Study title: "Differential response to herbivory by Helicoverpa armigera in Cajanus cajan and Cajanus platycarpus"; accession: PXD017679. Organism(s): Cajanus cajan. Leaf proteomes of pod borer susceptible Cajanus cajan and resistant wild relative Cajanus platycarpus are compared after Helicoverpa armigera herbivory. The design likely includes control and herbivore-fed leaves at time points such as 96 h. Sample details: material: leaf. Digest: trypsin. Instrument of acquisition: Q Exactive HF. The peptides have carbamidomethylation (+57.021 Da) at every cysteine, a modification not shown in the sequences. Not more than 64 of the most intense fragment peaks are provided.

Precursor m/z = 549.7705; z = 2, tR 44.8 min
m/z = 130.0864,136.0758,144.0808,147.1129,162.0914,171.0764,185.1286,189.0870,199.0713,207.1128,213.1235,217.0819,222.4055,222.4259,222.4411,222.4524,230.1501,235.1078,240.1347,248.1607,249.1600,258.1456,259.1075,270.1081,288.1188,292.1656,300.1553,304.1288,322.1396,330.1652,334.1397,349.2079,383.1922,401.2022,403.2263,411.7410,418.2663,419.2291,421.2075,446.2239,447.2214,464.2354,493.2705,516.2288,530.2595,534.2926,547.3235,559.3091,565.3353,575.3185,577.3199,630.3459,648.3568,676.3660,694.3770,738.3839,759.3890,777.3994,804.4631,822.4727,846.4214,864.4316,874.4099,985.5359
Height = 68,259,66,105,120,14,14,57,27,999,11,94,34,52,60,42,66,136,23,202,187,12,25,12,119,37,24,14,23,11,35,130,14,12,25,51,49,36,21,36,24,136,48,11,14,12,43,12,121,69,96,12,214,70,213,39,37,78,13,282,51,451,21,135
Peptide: SFSEALDTTK
Confidence: secure
Modifications: none
Theoretical neutral mass: 1097.5241 Da
Precursor mass error: +2.2 ppm
Intensity explained: 59%
Species: Cajanus cajan
Measured neutral mass: 1097.526 Da
Assigned peaks: 130.0864 = y1-NH3 | 147.1129 = y1 | 185.1286 = AL internal | 189.0870 = SE-CO internal | 199.0713 = SE-H2O internal | 207.1128 = a2 | 217.0819 = SE internal | 230.1501 = y2-H2O | 235.1078 = b2 | 248.1607 = y2 | 270.1081 = SEA-H2O internal | 288.1188 = SEA internal | 300.1553 = ALD internal | 304.1288 = b3-H2O | 322.1396 = b3 | 330.1652 = LDT internal | 349.2079 = y3 | 401.2022 = SEAL internal | 446.2239 = y4-H2O | 464.2354 = y4 | 559.3091 = y5-H2O | 577.3199 = y5 | 630.3459 = y6-H2O | 648.3568 = y6 | 759.3890 = y7-H2O | 777.3994 = y7 | 846.4214 = y8-H2O | 864.4316 = y8
Further peaks fit a co-eluting peptide: IYKEFGITK (2+), giving 418.2663 = y4 | 534.2926 = b4 | 565.3353 = y5 | 694.3770 = y6 | 738.3839 = b6 | 822.4727 = y7 | 985.5359 = y8